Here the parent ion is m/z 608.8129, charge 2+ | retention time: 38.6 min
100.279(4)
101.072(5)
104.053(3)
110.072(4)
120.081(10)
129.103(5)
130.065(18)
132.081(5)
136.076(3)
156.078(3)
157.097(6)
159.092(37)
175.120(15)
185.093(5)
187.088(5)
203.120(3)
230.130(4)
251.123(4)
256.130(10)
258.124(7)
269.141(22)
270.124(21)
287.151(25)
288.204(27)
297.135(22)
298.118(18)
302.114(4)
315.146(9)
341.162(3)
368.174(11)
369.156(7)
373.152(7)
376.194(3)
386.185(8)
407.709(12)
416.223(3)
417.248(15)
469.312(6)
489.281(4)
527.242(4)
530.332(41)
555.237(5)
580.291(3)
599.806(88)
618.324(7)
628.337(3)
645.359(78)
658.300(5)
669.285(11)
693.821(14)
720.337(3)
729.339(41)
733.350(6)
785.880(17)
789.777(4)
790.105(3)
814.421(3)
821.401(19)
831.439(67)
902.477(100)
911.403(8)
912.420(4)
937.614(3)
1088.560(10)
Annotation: 175.120 y1, 288.204 y2, 417.248 y3, 530.332 y4, 645.359 y5, 831.439 y6, 416.223 y6++, 902.477 y7, 1088.560 y8, 315.146 b2, 386.185 b3, 628.337 y5-NH3, 407.709 y6-NH3++, 297.135 b2-H2O, 298.118 b2-NH3, 368.174 b3-H2O, 369.156 b3-NH3, 555.237 b4-NH3, 669.285 b5-H2O, 911.403 b7-H2O, 101.072 a1, 287.151 a2, 599.806 precursor-H2O++, 230.130 int(WA-CO), 258.124 int(WA), 302.114 int(WD), 373.152 int(AWD), 159.092 immonium W
Proposed peptide: QWAWDIEIR
Posterior probability: 99%
Mods: none; Elemental formula: C57H81N15O15; Monoisotopic mass: 1215.6037 Da; Precursor mass error: +6.2 ppm; Share of listed intensity explained: 69%; Backbone bonds with an ion: 8 of 8; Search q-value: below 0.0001; Source protein: DUF4139 domain-containing protein (DVU_0631, Q72EE7); Organism: Nitratidesulfovibrio vulgaris; Observed mass: 1215.611 Da

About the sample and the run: The study covers Nitratidesulfovibrio vulgaris str. Hildenborough and Methanococcus maripaludis S2. Sample details: material: whole cells; medium: CCMA medium, anaerobic, 37 °C; time: stationary phase. Digestion protease: trypsin. Setup: Orbitrap Exploris 480, HCD.